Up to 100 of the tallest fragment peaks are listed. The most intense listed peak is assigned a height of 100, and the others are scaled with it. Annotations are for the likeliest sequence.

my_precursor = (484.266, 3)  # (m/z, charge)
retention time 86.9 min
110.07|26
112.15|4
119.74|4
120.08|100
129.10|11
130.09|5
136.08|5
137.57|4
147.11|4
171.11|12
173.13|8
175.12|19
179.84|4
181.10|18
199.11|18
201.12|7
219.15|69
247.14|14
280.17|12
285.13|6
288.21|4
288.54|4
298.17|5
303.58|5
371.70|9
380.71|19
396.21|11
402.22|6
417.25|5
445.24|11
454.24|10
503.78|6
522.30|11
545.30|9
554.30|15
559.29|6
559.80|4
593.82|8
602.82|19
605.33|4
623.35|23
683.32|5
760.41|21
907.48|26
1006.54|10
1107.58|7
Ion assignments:
175.12: y1+ +R
288.21: y2+ +I
522.30: y4+ +SF
623.35: y5+ +T
760.41: y6+ +H
380.71: y6++
907.48: y7+ +F
454.24: y7++
1006.54: y8+ +V
503.78: y8++
1107.58: y9+ +T
554.30: y9++
602.82: y10++ +P
402.22: y10+++
247.14: b2+ +VF
445.24: b4+ +PT
605.33: y5-H2O+
371.70: y6-H2O++
545.30: y9-H2O++
593.82: y10-H2O++
219.15: a2+
417.25: a4+
171.11: internal-PT-CO
173.13: internal-TV-CO
181.10: internal-PT-H2O
199.11: internal-PT
201.12: internal-TV
280.17: internal-PTV-H2O
285.13: internal-FH
298.17: internal-PTV
110.07: imm. H
120.08: imm. F
Best candidate: VFPTVFHTSFIR (prob. 99%)
Mods: none; Chemical formula: C71H103N17O16; Calculated monoisotopic mass: 1449.7769 Da; Share of listed intensity explained: 88%; Source protein: N-fatty-acyl-amino acid synthase/hydrolase PM20D1 (PM20D1, Q2T9M7); Location: 86-97; Protein's organism: Bos taurus; Precursor neutral mass: 1449.776 Da; Order taken from the database: V1-F2, S9-F10

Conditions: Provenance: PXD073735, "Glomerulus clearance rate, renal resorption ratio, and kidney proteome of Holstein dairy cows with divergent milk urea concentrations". The sample was obtained from Bos taurus. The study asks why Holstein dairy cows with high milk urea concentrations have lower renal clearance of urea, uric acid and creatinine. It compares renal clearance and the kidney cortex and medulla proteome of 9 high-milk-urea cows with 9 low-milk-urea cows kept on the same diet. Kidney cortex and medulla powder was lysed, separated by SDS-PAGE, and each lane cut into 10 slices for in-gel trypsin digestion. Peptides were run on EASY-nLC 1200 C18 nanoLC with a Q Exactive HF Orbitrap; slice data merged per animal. Sample details: strain: German Holstein; material: kidney cortex and medulla; medium: total mixed ration, 15% crude protein. Proteins were subjected to digestion with trypsin. Acquisition was done on Q Exactive HF.